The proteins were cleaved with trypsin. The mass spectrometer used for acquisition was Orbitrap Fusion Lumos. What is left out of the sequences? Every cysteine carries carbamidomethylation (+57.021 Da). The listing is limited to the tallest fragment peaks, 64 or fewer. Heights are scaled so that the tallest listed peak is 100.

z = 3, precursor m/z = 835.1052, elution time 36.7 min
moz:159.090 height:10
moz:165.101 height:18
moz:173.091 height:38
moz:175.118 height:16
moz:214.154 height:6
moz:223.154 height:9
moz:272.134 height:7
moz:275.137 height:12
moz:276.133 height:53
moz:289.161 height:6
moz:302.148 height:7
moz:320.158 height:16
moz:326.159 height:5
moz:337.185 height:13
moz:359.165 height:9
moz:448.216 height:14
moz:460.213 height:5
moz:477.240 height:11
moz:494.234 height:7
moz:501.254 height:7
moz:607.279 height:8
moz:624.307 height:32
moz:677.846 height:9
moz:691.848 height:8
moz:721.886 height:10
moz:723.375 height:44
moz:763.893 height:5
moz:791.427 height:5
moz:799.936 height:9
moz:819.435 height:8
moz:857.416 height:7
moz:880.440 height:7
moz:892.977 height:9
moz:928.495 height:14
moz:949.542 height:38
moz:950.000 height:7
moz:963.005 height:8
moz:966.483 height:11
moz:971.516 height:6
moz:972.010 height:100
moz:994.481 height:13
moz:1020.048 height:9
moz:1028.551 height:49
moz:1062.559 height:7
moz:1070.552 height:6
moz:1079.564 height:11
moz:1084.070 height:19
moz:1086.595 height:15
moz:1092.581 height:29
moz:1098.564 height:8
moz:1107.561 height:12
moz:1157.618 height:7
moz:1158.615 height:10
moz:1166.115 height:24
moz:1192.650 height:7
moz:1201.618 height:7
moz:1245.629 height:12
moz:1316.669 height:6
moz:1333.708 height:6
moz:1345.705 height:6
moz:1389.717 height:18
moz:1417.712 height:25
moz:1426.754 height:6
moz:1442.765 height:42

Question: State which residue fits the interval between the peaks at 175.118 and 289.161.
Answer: Observed 114.043, residue mass 114.043, matched to asparagine (N).

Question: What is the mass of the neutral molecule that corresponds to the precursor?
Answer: Subtract 1.00728 from the m/z and multiply the result by 3: 2502.294 Da.

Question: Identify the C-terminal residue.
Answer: Arginine [R].

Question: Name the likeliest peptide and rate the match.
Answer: TAFQISAWRPSTAHILVFTSNR
Certainty: 99%

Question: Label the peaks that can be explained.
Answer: {"159.090": "imm(W)", "173.091": "b2+", "175.118": "y1+", "272.134": "y2-NH3+", "276.133": "internal-FQ", "289.161": "y2+", "302.148": "b3-H2O+", "320.158": "b3+", "359.165": "y3-NH3+", "448.216": "b4+", "460.213": "y4-NH3+", "477.240": "y4+", "494.234": "internal-PSTAH", "501.254": "internal-SAWR", "607.279": "y5-NH3+", "624.307": "y5+", "721.886": "y13++", "723.375": "y6+", "791.427": "y14-NH3++", "799.936": "y14++", "819.435": "y7-NH3+", "892.977": "y15++", "928.495": "y16++", "949.542": "y8+", "963.005": "y17-H2O++", "972.010": "y17++", "1028.551": "y18++", "1084.070": "y19-NH3++", "1086.595": "y9+", "1092.581": "y19++", "1166.115": "y20++", "1245.629": "b11+", "1345.705": "y12+", "1389.717": "a13+", "1417.712": "b13+", "1442.765": "y13+"}

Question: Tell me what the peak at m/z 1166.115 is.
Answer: Identity of m/z 1166.115: y20++ - the last 20 residues (FQISAWRPSTAHILVFTSNR), charge 2+.

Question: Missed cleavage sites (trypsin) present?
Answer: No, none.

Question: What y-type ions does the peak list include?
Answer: y1, y2, y4, y5, y6, y8, y9, y12, y13, y14, y15, y16, y17, y18, y19 and y20.

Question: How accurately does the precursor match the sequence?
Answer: A theoretical m/z of 835.1117 puts the error at -7.7 ppm.